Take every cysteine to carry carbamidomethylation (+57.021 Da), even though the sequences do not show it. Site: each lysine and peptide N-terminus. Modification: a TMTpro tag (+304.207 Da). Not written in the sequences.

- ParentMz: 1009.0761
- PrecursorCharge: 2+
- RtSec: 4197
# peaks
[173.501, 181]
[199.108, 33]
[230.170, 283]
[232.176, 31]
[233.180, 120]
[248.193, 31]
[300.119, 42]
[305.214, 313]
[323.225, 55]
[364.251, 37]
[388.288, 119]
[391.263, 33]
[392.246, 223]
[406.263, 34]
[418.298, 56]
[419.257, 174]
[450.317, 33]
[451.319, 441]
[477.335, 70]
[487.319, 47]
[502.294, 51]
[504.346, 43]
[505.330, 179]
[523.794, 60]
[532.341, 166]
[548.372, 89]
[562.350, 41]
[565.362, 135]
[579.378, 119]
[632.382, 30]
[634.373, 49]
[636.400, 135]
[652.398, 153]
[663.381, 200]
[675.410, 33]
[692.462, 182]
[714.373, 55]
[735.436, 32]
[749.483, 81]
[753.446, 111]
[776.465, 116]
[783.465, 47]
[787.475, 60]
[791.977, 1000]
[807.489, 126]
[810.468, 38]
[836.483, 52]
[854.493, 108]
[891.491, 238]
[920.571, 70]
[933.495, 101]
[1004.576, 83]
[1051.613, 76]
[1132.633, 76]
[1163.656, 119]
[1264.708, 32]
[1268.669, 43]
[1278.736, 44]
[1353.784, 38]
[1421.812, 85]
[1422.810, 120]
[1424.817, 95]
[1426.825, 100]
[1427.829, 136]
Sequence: SIFTTPTSELANK (prob. 99%)
Matched intensity: 32%
Protein: E3 SUMO-protein ligase RanBP2 (Ranbp2, A0A8I5YC36)
Stretches of unproven order: P6-E9
Peak assignments:
intact tag: 305.214
a1+: 364.251
b1+: 392.246
y1+: 451.319
a2+: 477.335
b2-H2O+: 487.319
b2+: 505.330
y2+: 565.362
y3+: 636.400
b3+: 652.398
b4-H2O+: 735.436
y4+: 749.483
b4+: 753.446
b5-H2O+: 836.483
b5+: 854.493
y8+: 1163.656
y9+: 1264.708
b9+: 1268.669

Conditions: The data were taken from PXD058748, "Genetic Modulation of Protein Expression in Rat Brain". The sample was taken from Rattus norvegicus. The sample: material: whole brain. Enzyme: trypsin. Instrument: Orbitrap Fusion; fragmentation: HCD.